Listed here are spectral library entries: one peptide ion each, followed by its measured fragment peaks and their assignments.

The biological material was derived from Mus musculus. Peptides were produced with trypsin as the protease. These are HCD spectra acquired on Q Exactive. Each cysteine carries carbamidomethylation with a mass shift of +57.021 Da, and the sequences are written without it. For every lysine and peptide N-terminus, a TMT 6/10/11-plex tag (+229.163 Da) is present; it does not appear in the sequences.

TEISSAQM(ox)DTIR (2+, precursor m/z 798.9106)
BEGIN PEAKS
1379.671=51
1376.686=227
1375.687=183
1374.686=77
1359.692=38
1303.639=56
1202.600=71 = y11-CH4SO
1144.569=149 = b9-CH4SO
1119.545=51 = y10-H2O
1073.557=158 = y10-CH4SO
960.474=183 = y9-CH4SO
946.507=146 = b7
918.511=56 = a7
873.441=56 = y8-CH4SO
835.469=53
818.446=155 = b6
790.450=48 = a6
768.393=100
766.910=999 = precursor-CH4SO^2
759.385=29
758.403=112
757.904=62
747.409=146 = b5
744.897=67
729.402=106 = b5-H2O
724.883=81
724.383=75
715.376=27 = y6-CH4SO
660.378=159 = b4
603.403=53
573.345=242 = b3
545.350=105 = a3
504.279=80 = y4
460.261=616 = b2
458.273=29
442.251=48 = b2-H2O
432.266=173 = a2
416.234=125
400.722=65
389.251=614 = y3
376.275=121
356.229=46
345.224=91
331.218=221 = b1
303.223=149 = a1
288.204=124 = y2
287.192=69
271.177=66 = y2-NH3
230.170=634 = intact tag
215.139=28 = TI internal
212.103=50
199.072=51
188.160=74
188.128=50
187.144=81 = TI-CO internal
186.153=41
176.160=132
175.156=46
175.119=570 = y1
173.150=64
158.118=89
158.093=115 = y1-NH3
112.087=61 = immonium R-NH3
110.072=28
END PEAKS
Assignment confidence: 99%